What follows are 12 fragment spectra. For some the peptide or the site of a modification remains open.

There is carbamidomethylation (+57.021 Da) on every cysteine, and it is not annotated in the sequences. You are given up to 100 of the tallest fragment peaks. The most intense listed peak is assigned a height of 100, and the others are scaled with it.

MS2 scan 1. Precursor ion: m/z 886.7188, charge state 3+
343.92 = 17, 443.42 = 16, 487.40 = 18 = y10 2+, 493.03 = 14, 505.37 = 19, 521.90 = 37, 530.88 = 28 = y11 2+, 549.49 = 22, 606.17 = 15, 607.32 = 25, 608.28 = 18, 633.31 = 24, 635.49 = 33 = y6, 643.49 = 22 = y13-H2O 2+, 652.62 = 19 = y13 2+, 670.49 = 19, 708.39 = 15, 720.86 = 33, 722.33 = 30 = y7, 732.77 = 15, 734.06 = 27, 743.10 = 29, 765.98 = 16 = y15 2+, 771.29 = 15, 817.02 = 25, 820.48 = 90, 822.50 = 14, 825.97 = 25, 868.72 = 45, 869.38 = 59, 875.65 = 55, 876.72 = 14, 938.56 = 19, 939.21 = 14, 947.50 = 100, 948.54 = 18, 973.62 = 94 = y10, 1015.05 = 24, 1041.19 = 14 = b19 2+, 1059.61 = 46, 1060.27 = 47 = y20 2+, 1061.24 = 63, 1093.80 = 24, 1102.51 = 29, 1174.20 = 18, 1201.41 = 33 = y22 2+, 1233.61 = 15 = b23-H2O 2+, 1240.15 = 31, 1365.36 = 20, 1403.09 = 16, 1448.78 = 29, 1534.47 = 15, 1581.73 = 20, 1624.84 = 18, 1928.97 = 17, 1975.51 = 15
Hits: {"QETT[Phospho]PEPQHQVQDSPGPSGTSSQR": 0.45, "QETTPEPQHQVQDS[Phospho]PGPSGTSSQR": 0.35, "QET[Phospho]TPEPQHQVQDSPGPSGTSSQR": 0.10}
The doubt is over which residue is modified.

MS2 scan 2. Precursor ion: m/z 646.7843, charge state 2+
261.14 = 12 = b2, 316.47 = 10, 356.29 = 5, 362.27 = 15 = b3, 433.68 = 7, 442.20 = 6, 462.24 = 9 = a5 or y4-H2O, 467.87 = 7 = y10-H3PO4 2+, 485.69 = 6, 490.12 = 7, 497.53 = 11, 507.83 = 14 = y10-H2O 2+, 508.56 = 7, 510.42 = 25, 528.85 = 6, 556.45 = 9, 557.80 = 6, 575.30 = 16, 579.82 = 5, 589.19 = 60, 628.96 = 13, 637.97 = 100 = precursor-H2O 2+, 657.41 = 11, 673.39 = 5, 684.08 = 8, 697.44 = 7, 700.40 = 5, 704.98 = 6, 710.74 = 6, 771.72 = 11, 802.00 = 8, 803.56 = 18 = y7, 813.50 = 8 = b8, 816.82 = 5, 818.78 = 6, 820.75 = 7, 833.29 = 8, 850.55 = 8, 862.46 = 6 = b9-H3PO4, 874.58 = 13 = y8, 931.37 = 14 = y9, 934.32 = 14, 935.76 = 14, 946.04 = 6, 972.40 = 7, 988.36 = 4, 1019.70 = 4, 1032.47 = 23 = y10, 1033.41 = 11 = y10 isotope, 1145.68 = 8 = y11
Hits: {"M[Oxidation]LTGAGS[Phospho]VM[Oxidation]VSK": 0.55, "M[Oxidation]LTGAGSVM[Oxidation]VS[Phospho]K": 0.45}
The doubt is over which residue is modified.

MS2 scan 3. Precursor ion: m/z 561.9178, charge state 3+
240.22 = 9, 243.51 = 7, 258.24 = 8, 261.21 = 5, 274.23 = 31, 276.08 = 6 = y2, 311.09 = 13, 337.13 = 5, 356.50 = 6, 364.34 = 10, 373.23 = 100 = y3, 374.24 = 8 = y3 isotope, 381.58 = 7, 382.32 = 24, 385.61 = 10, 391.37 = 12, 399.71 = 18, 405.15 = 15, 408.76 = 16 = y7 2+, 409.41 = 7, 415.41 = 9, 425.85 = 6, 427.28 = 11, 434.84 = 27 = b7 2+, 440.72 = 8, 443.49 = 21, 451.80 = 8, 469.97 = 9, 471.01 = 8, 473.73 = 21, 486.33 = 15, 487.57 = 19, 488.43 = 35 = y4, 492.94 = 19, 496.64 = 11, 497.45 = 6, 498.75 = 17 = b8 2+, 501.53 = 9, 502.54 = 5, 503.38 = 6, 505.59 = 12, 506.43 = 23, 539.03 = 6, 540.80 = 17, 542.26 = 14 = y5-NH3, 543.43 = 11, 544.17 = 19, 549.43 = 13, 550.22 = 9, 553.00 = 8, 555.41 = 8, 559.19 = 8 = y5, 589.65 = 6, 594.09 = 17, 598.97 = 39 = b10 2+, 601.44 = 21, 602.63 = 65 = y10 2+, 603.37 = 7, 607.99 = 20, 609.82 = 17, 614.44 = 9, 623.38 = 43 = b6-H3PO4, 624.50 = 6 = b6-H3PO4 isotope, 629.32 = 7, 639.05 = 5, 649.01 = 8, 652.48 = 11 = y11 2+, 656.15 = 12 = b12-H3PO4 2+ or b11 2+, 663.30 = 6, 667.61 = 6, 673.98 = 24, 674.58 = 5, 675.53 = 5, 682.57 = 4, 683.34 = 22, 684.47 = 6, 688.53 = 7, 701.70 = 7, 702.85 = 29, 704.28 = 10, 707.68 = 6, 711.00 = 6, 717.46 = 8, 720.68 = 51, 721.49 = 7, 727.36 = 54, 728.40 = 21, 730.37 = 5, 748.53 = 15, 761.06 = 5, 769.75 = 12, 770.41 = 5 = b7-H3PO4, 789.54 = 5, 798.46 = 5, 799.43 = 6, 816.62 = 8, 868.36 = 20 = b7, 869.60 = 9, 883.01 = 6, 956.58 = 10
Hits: {"VNS[Phospho]VQLM[Oxidation]QEADPTR": 0.99}
Mods: phosphorylation on S3 and oxidation on M7; Chemical formula: C65H111N20O28PS; Share of listed intensity explained: 30%

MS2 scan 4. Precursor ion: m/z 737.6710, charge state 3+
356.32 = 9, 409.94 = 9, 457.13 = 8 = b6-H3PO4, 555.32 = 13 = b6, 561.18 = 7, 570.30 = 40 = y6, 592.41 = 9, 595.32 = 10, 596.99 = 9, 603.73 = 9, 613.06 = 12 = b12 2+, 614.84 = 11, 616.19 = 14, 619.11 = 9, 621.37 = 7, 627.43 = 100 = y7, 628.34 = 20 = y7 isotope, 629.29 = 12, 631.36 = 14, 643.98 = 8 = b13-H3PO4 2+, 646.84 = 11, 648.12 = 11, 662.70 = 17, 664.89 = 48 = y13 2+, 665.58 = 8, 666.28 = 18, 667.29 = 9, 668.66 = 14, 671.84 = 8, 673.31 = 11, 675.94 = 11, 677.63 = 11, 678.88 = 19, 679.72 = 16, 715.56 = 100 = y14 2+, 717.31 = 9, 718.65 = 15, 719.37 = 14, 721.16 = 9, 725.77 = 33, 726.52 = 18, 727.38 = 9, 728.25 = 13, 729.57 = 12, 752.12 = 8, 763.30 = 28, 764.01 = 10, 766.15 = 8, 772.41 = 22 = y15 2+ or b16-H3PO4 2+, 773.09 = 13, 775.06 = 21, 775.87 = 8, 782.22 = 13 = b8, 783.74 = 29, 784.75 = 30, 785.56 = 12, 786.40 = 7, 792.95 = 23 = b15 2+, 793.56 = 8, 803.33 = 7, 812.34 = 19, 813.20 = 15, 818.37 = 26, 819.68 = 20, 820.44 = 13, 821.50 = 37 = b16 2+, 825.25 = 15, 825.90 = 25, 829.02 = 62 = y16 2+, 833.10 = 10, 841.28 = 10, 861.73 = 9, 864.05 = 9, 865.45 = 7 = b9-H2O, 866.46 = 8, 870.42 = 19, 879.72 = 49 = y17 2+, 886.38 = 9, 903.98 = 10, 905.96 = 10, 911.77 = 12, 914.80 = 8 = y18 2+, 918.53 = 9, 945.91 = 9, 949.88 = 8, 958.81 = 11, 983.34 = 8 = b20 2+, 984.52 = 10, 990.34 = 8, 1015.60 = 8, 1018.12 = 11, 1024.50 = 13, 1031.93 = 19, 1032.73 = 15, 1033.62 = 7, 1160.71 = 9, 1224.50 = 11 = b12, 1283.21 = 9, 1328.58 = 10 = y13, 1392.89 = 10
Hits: {"SGS[Phospho]AATLNTPDECSLGPVGAVK": 0.65, "S[Phospho]GSAATLNTPDECSLGPVGAVK": 0.20, "SGSAAT[Phospho]LNTPDECSLGPVGAVK": 0.10}
The doubt is over which residue is modified.

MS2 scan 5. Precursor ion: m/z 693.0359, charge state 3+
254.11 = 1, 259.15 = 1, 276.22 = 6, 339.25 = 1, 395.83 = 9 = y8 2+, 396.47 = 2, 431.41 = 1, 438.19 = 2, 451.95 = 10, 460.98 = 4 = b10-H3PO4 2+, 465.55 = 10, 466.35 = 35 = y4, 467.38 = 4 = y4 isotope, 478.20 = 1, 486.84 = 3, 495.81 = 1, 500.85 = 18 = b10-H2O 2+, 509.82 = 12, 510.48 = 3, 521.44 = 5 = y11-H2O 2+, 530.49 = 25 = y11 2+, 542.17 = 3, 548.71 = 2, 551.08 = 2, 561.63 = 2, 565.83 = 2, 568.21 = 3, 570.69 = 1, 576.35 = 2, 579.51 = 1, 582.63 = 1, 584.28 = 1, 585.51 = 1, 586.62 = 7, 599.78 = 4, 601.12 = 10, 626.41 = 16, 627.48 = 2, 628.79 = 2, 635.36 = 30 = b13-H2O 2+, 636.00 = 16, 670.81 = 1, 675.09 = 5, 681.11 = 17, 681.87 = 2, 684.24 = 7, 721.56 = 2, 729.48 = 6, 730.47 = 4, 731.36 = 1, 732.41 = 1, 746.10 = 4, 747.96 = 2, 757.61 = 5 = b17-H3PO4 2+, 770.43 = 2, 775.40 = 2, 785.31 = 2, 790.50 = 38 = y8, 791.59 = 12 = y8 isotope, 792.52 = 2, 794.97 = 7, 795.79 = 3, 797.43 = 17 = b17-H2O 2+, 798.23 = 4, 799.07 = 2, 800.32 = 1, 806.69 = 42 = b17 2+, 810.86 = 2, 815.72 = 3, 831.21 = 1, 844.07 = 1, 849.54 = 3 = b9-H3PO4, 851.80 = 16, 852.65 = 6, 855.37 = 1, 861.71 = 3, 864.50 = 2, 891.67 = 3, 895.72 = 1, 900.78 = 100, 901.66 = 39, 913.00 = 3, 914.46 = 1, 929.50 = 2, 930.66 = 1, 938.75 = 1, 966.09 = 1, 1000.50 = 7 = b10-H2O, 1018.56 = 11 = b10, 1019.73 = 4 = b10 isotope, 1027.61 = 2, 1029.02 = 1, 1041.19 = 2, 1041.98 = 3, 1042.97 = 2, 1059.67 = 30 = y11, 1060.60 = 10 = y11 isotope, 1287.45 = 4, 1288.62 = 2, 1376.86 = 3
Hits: {"RPS[Phospho]ALGLATAPTAPGGLPPPR": 0.95}
Mods: phosphorylation on S3; Chemical formula: C89H150N27O28P; Share of listed intensity explained: 42%

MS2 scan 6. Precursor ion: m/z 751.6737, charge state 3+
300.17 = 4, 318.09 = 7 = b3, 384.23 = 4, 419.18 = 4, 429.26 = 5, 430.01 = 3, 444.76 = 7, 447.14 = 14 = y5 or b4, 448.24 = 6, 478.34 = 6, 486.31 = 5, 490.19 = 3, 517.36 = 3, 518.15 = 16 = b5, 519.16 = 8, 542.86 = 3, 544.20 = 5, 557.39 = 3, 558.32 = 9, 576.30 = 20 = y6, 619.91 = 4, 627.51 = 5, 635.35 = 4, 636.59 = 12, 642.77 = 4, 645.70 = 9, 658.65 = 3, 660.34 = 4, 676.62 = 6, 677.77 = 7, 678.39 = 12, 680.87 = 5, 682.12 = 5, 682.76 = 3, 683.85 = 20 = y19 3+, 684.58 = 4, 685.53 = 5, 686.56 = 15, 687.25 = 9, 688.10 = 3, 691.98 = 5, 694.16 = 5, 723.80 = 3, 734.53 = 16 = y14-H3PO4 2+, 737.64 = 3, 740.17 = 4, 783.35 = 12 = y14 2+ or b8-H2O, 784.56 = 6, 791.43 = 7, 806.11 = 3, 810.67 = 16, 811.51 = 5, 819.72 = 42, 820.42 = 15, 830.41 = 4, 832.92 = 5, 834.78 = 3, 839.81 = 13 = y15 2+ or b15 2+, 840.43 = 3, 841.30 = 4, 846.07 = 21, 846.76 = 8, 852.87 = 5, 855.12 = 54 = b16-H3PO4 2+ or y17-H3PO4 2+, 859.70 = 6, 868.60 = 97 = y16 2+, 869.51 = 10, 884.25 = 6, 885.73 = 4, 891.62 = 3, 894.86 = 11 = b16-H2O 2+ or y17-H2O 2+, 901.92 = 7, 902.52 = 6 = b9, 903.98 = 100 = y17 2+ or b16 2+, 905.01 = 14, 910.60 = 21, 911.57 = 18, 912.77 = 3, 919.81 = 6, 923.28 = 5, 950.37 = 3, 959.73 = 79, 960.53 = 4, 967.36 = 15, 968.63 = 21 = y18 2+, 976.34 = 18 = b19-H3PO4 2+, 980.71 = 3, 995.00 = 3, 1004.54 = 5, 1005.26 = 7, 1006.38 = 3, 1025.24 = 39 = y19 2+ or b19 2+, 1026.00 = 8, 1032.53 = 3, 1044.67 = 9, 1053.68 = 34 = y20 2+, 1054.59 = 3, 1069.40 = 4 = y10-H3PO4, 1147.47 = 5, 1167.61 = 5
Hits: {"FGLEAGLLTALT[Phospho]S[Phospho]KDEGGEGK": 0.65, "FGLEAGLLT[Phospho]ALTS[Phospho]KDEGGEGK": 0.25, "FGLEAGLLT[Phospho]ALT[Phospho]SKDEGGEGK": 0.05}
The doubt is over which residue is modified.

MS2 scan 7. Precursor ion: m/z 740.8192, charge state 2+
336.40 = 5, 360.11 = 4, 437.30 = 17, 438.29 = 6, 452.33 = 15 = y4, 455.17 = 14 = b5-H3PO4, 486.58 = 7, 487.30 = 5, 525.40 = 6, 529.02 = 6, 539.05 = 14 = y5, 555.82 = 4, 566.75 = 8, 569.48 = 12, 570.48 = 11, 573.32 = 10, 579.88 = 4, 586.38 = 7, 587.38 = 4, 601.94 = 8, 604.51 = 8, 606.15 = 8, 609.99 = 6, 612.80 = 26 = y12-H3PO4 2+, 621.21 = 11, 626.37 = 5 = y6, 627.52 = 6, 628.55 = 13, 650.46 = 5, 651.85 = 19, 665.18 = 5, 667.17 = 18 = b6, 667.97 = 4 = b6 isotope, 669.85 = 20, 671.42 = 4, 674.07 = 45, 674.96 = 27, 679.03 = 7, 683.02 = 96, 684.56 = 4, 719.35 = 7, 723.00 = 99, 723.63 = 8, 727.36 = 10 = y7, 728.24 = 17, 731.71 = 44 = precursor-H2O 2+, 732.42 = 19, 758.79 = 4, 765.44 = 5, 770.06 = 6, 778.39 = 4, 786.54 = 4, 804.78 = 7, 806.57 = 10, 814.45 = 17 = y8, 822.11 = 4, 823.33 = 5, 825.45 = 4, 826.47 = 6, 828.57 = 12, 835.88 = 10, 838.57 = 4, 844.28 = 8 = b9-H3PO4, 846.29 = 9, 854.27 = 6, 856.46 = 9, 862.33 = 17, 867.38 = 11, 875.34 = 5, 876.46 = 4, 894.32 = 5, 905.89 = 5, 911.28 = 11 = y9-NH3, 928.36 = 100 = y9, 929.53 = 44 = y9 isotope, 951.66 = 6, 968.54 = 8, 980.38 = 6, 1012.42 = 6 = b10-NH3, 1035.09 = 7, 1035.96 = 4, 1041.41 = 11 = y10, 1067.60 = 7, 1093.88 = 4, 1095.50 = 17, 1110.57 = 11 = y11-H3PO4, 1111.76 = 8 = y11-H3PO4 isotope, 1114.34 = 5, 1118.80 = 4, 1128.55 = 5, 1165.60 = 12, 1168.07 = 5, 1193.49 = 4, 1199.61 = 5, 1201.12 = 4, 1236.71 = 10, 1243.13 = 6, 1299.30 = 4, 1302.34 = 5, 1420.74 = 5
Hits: {"ASNS[Phospho]INSTSSTGFK": 0.90, "AS[Phospho]NSINSTSSTGFK": 0.10}
The doubt is over which residue is modified.
Mods: phosphorylation on S4; Chemical formula: C57H94N17O27P; Share of listed intensity explained: 30%

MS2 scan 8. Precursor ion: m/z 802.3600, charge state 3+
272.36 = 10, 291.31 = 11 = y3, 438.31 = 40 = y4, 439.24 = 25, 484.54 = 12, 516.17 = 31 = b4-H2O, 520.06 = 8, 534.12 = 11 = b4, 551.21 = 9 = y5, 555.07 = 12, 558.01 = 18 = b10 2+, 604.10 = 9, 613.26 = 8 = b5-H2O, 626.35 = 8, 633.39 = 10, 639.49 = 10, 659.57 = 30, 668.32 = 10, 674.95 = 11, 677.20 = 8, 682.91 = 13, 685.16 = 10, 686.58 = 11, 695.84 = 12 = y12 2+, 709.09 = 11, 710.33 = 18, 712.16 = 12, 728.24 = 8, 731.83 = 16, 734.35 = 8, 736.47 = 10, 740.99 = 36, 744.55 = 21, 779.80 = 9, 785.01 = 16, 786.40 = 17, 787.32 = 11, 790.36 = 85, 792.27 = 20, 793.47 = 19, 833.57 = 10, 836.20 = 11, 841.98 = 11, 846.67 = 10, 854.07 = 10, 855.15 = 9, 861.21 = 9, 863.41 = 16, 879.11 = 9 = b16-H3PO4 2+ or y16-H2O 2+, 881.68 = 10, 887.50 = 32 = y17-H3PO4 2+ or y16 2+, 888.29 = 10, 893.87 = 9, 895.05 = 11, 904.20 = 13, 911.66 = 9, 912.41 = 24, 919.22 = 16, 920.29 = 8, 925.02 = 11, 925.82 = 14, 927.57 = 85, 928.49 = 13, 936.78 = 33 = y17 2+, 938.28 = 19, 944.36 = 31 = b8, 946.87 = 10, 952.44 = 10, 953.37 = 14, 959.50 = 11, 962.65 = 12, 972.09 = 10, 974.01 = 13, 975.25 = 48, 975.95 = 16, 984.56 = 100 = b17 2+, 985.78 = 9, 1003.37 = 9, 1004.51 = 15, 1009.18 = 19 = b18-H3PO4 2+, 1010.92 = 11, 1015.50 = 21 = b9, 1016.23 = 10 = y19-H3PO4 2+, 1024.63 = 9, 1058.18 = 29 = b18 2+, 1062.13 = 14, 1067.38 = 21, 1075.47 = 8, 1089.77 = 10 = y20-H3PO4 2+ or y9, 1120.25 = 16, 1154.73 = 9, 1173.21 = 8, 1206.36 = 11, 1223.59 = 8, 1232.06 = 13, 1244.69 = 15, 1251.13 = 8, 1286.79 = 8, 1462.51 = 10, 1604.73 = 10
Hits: {"EM[Oxidation]EQPALEAVDSM[Oxidation]T[Phospho]PLIFGSK": 0.60, "EM[Oxidation]EQPALEAVDS[Phospho]M[Oxidation]TPLIFGSK": 0.25}
The doubt is over which residue is modified.

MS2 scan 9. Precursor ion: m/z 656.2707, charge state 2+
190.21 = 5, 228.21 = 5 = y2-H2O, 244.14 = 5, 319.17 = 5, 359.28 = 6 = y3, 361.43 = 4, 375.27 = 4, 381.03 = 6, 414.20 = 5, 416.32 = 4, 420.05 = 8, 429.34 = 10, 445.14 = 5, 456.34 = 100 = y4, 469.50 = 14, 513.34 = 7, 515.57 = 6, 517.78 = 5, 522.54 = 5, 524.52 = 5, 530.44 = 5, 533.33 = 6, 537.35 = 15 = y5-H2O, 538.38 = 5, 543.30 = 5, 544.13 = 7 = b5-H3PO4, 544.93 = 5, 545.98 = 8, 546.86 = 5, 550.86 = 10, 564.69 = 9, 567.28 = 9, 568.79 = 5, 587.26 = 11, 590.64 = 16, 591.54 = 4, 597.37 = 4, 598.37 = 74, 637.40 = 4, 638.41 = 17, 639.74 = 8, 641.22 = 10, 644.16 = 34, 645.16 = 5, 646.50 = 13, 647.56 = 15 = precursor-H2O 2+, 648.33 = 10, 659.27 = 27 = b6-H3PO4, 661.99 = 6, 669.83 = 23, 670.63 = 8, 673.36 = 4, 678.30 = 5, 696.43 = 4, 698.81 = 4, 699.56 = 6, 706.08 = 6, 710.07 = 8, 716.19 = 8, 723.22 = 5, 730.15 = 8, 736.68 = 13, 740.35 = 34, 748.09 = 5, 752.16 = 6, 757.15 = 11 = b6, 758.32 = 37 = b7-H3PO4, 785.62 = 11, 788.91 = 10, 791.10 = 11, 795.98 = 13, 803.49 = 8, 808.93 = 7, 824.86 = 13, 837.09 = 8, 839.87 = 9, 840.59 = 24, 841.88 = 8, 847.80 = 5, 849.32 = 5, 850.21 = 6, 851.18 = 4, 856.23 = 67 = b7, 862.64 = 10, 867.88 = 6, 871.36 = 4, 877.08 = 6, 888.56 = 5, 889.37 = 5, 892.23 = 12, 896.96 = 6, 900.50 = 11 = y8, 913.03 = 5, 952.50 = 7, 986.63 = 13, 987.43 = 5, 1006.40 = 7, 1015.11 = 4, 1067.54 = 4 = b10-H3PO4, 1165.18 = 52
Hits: {"[Acetyl]-S[Phospho]DSDDDVPLVK": 0.70, "[Acetyl]-SDS[Phospho]DDDVPLVK": 0.30}
The doubt is over which residue is modified.

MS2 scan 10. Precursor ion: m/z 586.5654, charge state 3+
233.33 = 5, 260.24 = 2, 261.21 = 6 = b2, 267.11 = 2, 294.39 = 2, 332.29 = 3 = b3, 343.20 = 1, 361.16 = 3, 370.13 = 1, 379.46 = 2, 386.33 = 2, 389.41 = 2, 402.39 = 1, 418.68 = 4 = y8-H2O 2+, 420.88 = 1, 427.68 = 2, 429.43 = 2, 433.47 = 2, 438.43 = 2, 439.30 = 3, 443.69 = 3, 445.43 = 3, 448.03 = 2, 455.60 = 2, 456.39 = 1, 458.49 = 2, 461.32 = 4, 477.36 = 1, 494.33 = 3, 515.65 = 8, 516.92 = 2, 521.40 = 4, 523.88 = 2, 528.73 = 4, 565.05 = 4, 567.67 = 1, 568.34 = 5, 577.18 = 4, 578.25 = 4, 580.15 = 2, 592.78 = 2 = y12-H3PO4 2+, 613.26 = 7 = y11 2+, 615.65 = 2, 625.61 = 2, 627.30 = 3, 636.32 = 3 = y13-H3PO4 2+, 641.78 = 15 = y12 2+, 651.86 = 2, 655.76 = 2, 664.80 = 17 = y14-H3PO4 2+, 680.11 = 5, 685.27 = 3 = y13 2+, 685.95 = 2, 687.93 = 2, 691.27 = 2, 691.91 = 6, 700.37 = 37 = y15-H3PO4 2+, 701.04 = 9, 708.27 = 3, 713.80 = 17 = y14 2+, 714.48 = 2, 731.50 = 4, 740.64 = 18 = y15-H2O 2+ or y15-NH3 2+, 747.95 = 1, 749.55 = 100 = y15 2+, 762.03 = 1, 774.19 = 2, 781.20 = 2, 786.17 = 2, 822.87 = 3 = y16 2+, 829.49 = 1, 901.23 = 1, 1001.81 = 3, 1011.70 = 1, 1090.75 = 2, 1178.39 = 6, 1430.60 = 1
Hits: {"LFAGSGGS[Phospho]FGHGGS[Phospho]FGR": 0.90, "LFAGS[Phospho]GGS[Phospho]FGHGGSFGR": 0.05}
The doubt is over which residue is modified.
Mods: phosphorylation on S8 and phosphorylation on S14; Chemical formula: C71H102N22O27P2; Share of listed intensity explained: 59%

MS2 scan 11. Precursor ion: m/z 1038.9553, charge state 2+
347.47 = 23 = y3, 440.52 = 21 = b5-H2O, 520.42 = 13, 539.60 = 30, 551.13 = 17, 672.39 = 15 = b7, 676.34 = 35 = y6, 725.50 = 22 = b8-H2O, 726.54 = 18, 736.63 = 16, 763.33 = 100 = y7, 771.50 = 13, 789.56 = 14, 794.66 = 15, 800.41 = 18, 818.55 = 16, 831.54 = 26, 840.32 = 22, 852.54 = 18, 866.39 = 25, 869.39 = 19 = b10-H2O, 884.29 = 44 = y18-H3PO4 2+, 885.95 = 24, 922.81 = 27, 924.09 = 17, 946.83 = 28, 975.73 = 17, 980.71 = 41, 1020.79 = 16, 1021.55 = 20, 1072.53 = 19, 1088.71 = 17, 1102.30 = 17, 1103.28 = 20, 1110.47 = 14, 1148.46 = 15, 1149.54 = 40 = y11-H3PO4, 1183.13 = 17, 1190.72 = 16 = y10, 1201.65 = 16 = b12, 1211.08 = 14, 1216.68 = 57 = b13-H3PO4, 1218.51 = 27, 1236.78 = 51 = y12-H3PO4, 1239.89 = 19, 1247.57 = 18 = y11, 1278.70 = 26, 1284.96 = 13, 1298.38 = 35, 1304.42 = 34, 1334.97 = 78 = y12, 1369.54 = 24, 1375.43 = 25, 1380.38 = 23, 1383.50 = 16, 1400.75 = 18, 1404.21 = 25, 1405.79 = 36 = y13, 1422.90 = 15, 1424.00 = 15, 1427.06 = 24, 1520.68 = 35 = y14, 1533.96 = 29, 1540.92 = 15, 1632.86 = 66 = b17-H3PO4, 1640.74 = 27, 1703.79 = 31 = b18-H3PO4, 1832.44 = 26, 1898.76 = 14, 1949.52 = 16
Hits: {"LVSGTVDASGS[Phospho]M[Oxidation]LSDDVAEK": 0.95}
Mods: phosphorylation on S11 and oxidation on M12; Chemical formula: C81H138N21O38PS; Share of listed intensity explained: 41%

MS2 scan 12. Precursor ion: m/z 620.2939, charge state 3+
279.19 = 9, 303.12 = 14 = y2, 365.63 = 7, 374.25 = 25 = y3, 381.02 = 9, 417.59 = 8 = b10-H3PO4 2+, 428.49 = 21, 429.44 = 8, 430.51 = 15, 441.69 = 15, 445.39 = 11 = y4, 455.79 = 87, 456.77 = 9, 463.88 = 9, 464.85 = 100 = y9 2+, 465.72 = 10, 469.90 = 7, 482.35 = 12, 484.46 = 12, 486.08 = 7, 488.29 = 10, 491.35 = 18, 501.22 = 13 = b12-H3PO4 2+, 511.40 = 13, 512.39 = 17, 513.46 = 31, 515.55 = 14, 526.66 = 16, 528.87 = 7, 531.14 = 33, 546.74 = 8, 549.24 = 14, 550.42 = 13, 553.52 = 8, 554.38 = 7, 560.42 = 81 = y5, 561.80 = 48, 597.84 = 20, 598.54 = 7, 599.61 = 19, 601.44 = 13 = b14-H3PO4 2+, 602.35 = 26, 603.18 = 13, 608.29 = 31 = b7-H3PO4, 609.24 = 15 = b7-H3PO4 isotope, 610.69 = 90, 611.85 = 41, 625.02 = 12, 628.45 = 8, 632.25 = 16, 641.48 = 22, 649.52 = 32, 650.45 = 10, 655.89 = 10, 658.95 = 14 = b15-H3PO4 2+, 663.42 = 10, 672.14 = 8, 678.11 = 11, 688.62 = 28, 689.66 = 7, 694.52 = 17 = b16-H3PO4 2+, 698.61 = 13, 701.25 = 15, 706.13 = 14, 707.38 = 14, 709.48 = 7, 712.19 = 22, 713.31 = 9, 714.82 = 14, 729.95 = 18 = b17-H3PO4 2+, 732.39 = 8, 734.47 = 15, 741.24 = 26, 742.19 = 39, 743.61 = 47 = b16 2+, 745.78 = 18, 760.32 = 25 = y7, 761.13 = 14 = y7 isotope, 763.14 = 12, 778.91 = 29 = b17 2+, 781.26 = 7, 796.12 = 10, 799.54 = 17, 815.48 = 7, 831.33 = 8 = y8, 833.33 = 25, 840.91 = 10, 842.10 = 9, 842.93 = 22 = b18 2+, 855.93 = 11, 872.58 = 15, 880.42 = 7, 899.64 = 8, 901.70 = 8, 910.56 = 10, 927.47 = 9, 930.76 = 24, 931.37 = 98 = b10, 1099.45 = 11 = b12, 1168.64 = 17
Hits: {"APTAS[Phospho]PTGPAPASLDAAQR": 0.85, "APT[Phospho]ASPTGPAPASLDAAQR": 0.10}
The doubt is over which residue is modified.
Mods: phosphorylation on S5; Chemical formula: C75H124N23O30P; Share of listed intensity explained: 32%

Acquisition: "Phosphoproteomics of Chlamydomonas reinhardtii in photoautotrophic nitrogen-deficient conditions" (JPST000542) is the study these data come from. enzyme=trypsin. The measurements were made on LTQ Orbitrap. Fragment m/z values are accurate only to about 0.5.